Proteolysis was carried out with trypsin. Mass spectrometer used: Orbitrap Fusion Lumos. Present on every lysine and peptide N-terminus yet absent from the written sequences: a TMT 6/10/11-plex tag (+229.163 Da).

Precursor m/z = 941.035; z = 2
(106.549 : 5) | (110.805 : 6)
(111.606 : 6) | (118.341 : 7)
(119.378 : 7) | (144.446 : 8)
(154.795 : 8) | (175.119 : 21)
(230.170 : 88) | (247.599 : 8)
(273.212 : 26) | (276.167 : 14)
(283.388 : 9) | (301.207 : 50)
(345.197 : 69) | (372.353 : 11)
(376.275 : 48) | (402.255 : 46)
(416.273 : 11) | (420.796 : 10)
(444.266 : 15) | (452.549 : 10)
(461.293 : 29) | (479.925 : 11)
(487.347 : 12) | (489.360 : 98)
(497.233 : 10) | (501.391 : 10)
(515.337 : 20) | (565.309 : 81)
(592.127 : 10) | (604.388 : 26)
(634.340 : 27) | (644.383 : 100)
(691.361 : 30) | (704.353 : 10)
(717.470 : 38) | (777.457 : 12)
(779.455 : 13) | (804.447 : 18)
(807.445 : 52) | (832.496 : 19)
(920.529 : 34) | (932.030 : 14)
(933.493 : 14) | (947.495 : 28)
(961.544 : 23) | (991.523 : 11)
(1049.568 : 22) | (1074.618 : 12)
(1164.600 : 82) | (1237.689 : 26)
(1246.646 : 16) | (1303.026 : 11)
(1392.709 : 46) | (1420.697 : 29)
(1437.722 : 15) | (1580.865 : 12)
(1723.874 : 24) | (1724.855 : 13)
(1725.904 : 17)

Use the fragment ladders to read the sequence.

The precursor appears at m/z 941.035 with charge 2+; its neutral mass is 1880.055 Da.

y series from the C-terminal end, starting value H2O + H+ (19.018):
y1 376.275: +357.257 = K(+229.16)
y2 489.360: +113.085 = L/I
y3 604.388: +115.028 = D
y4 717.470: +113.082 = L/I
y5 832.496: +115.026 = D
y6 961.544: +129.048 = E
y7 1074.618: +113.074 = L/I
y8 1237.689: +163.071 = Y
y ion 1580.865: +343.176 = an unresolved gap
From the final y ion to the full peptide (MH+): 300.20 = A with the terminal +229.16

b fragments, read from the N-terminus, starting with one proton (1.007):
b1 301.207: +300.200 = A with the terminal +229.16
b2 402.255: +101.048 = T
b3 515.337: +113.082 = L/I
b4 644.383: +129.046 = E
b5 807.445: +163.062 = Y
b6 920.529: +113.084 = L/I
b7 1049.568: +129.039 = E
b8 1164.600: +115.032 = D
b10 1392.709: +228.109 = a mass that would fit D + L/I, or E + V, or M + P
Taking water and the last b ion from MH+ leaves 470.34 = a mass that would fit K(+229.16) + L/I

The peptide comes out as ATLEYLEDIDLK, calculated mass 1880.055 Da. Note that the steps do not separate L from I.

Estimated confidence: 99%
Labelled peaks:
y1	376.275
y2	489.360
y3	604.388
y4	717.470
y5	832.496
y6	961.544
y7	1074.618
y8	1237.689
y11	1580.865
b1	301.207
b2	402.255
b3	515.337
b4	644.383
b5	807.445
b6	920.529
b7	1049.568
b8	1164.600
b10	1392.709
a1	273.212
a3	487.347
a5	779.455
parent-H2O(2+)	932.030
tag ion	230.170